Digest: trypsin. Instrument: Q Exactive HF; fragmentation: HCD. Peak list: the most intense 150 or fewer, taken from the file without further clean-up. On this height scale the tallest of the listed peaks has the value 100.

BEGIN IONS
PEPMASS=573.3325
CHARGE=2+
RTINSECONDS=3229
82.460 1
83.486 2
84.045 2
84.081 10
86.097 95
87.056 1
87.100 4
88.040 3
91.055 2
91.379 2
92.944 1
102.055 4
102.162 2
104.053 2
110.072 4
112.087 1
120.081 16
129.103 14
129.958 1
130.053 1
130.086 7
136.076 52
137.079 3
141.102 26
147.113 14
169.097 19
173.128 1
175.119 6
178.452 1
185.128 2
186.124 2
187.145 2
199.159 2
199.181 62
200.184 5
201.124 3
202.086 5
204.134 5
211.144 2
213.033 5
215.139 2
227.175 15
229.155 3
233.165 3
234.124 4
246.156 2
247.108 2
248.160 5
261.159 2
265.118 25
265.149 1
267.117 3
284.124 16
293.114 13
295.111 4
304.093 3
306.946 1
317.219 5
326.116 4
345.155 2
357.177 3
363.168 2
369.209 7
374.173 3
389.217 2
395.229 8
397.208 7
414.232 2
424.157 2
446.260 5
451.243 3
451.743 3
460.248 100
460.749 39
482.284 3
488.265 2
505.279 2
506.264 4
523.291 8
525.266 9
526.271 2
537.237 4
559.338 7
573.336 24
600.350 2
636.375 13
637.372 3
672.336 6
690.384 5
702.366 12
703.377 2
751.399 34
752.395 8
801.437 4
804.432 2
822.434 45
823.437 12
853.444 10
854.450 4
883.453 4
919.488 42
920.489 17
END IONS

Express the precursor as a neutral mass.
Result 1144.650 Da; calc: (m/z − 1.00728) × 2.

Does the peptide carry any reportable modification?
Nope.

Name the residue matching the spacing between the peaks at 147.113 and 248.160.
The gap amounts to 101.047; the matching residue is threonine (T) at residue mass 101.048.

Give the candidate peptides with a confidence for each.
LLPADIQFTK
Probability: 99%

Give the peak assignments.
- 84.05: immonium Q-NH3
- 84.08: immonium K-NH3
- 86.10: immonium L/I
- 87.10: immonium L/I iso1
- 88.04: immonium D
- 120.08: immonium F
- 129.10: y1-H2O
- 130.09: y1-NH3
- 141.10: internal-PA-CO
- 147.11: y1
- 169.10: internal-PA
- 199.18: a2
- 200.18: a2 iso1
- 211.14: internal-LP
- 227.18: b2
- 248.16: y2
- 284.12: internal-PAD
- 357.18: internal-DIQ
- 389.22: internal-IQF
- 395.23: y3
- 397.21: internal-LPAD
- 451.24: y8-H2O^2
- 451.74: y8-H2O^2 iso1
- 460.25: y8^2
- 460.75: y8^2 iso1
- 505.28: y4-H2O
- 506.26: y4-NH3
- 523.29: y4
- 525.27: internal-PADIQ
- 526.27: internal-PADIQ iso1
- 636.38: y5
- 672.34: internal-PADIQF
- 751.40: y6
- 804.43: y7-H2O
- 822.43: y7
- 823.44: y7 iso1
- 919.49: y8
- 920.49: y8 iso1

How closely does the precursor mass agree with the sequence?
Against the calculated m/z of 573.3319, the error is +1.1 ppm.

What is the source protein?
Multifunctional fusion protein (secF, A0ABY0UNQ8, Maribacter dokdonensis), residues 342 to 351 (other genes whose proteins hold it: 1).

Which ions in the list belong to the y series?
y1, y2, y3, y4, y5, y6, y7 and y8.

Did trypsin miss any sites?
Missed cleavages: none.